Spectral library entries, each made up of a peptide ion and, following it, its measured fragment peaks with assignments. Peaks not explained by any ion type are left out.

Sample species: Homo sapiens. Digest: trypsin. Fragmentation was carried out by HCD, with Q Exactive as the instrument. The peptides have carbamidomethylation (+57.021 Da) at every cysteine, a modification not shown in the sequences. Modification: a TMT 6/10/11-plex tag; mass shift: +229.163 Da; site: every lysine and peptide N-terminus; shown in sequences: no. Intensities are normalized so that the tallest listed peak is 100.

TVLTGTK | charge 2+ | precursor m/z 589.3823
230.170 100 whole tag
303.223 15 a1
331.218 40 b1
376.276 25 y1
402.291 12 a2
412.278 4 b2-18
430.286 36 b2
477.325 7 y2
515.378 5 a3
534.346 25 y3
543.372 25 b3
580.379 7 precursor-18^2+
635.393 33 y4
644.419 13 b4
701.438 7 b5
748.476 26 y5
802.492 5 b6
847.545 14 y6
Assignment confidence: very high, 99%

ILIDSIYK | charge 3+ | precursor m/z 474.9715
136.076 41 imm. Y
230.170 53 whole tag
315.259 11 a1
343.254 40 b1
376.276 100 y1
428.345 6 a2
456.339 49 b2
539.339 57 y2
569.423 18 b3
652.422 7 y3
684.450 19 b4
743.483 4 a5
753.472 13 b5-18
771.482 17 b5
Assignment confidence: very high, 99%

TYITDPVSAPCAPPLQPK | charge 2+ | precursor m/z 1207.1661
230.171 33 whole tag
303.224 5 a1
308.198 6 internal PPL
329.130 6 internal APC
331.219 15 b1
376.277 11 y1
436.257 20 internal PPLQ
466.286 5 a2
473.330 97 y2
494.283 29 b2
579.373 9 a3
584.362 8 y3-17
601.395 9 y3
607.367 22 b3
708.416 15 b4
805.430 8 b5-18
811.526 8 y5
823.442 100 b5
908.579 59 y6
979.621 6 y7
1019.564 16 b7
1088.584 9 b8-18
1106.592 15 b8
1159.626 13 b9-18
1177.635 18 b9
1236.699 20 y9
1505.768 7 b12
1590.895 6 y13
Assignment confidence: very high, 99%

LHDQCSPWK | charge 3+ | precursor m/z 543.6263
101.071 24 imm. Q
110.071 33 imm. H
133.043 18 imm. C(cam)
230.170 53 whole tag
240.660 31 b2^2+
298.174 48 b3^2+
315.259 12 a1
330.206 16 y3^2+
343.254 41 b1
362.203 54 b4^2+
376.276 94 y1
452.319 7 a2
480.312 28 b2
562.355 77 y2
595.341 82 b3
659.408 100 y3
695.401 9 a4
723.396 24 b4
746.438 23 y4
906.468 4 y5
Assignment confidence: very high, 99%

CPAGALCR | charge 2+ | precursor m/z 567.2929
112.087 6 imm. R-17
133.044 11 imm. C(cam)
158.093 10 y1-17
175.119 25 y1
226.119 6 internal PAG
230.171 100 whole tag
297.157 12 internal PAGA
318.124 15 y2-17
362.207 37 a1
390.202 34 b1
615.314 20 b4
686.350 31 b5
727.351 10 y7-17
744.384 50 y7
799.429 11 b6
Assignment confidence: very high, 99%

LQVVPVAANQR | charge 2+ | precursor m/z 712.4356
169.134 6 internal VP-28
175.120 16 y1
197.129 6 internal VP
230.171 100 whole tag
268.166 8 internal PVA
286.152 5 y2-17
315.260 20 a1
343.255 28 b1
400.195 7 y3-17
443.321 6 a2
471.314 43 b2
542.389 13 a3
570.383 40 b3
669.452 42 b4
738.391 10 y7-17
755.418 43 y7
854.485 16 y8
865.573 6 b6
953.556 13 y9
1081.617 20 y10
Assignment confidence: very high, 99%